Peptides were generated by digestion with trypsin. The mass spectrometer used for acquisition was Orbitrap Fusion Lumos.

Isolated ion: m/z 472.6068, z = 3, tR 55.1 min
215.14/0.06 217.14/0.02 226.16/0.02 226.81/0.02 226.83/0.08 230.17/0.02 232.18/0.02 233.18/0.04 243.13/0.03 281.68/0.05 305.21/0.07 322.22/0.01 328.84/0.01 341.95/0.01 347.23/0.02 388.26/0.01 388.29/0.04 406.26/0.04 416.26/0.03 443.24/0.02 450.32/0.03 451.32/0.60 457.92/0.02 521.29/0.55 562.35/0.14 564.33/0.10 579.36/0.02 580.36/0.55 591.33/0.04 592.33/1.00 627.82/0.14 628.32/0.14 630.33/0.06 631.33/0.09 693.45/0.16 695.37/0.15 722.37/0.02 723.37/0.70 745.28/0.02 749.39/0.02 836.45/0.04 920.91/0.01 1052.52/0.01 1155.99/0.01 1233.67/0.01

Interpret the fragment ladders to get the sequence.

The precursor sits at m/z 472.6068 with charge 3+, so the neutral mass is 1414.799 Da.

From a start of water plus a proton (19.018), the y ions read from the C-terminal end:
y1 451.32: +432.30 = K(+304.21)
y2 580.36: +129.04 = E
y3 693.45: +113.09 = L/I
Intact peptide (MH+) less the final y ion: 722.36 = a gap of unknown composition

The b ions, taken from the N-terminus, build up from a proton (1.007):
b1 406.26: +405.25 = T with the terminal +304.21
b2 521.29: +115.03 = D
b3 592.33: +71.04 = A
b4 723.37: +131.04 = M
b5 836.45: +113.08 = L/I
Whole peptide (MH+, less water) minus the last b ion: 561.35 = maybe E + K(+304.21); order not shown

The peptide matched here is (+304.21)-TDAMLEK(+304.21); its mass is calculated as 1414.799 Da. Caveat: nothing in these steps tells L from I.

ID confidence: 0.98
Annotation:
m/z 592.33: b(3)
m/z 723.37: b(4)
m/z 451.32: y(1)
m/z 580.36: y(2)
m/z 521.29: b(2)
m/z 693.45: y(3)
m/z 695.37: a(4)
m/z 562.35: y(2)-H2O
m/z 564.33: a(3)
m/z 305.21: cleaved tag
m/z 215.14: int. LE-CO
m/z 281.68: y(2)-H2O++
m/z 406.26: b(1)
m/z 836.45: b(5)
m/z 243.13: int. LE
m/z 226.16: y(1)++
m/z 347.23: y(3)++